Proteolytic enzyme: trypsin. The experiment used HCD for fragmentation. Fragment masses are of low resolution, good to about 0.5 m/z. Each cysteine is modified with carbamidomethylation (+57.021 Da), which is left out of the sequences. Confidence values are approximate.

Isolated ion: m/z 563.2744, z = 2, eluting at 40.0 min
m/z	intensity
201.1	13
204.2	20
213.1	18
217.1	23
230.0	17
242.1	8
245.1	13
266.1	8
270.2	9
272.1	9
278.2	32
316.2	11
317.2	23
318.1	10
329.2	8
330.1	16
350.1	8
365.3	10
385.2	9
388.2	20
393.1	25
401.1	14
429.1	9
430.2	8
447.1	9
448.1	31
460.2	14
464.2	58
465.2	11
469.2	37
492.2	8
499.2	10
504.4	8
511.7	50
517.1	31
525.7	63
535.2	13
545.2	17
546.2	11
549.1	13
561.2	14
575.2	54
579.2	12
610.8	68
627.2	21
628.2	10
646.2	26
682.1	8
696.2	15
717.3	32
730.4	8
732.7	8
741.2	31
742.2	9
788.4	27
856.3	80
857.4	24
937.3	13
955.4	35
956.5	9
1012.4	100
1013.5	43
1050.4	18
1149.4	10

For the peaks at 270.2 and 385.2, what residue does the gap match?
The two peaks differ by 115.0; this matches aspartate (D), residue mass 115.0.

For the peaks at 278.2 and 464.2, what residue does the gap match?
With a residue mass of 186.1, tryptophan (W) matches the gap of 186.0.

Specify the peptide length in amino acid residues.
The peptide is 9 residues long.

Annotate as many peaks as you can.
y(2) (278.2); y(3) (464.2); y(4) (627.2); y(5) (741.2); y(6) (856.3); y(7) (955.4); y(8) (1012.4); b(3) (270.2); b(4) (385.2); b(5) (499.2); y(3)-17 (447.1); y(7)-18 (937.3); a(3) (242.1); y(3) iso1 (465.2); y(4) iso1 (628.2); y(5) iso1 (742.2); y(6) iso1 (857.4); y(7) iso1 (956.5); y(8) iso1 (1013.5)

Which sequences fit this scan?
LGVDNYWMK
Estimated confidence: 99%

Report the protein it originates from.
Choline-binding protein (opuBC, Q45462), residues 168 to 176.

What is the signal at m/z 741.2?
Ion y(5) is the peak at m/z 741.2: the last 5 residues (NYWMK), charge 1+.

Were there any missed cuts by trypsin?
None.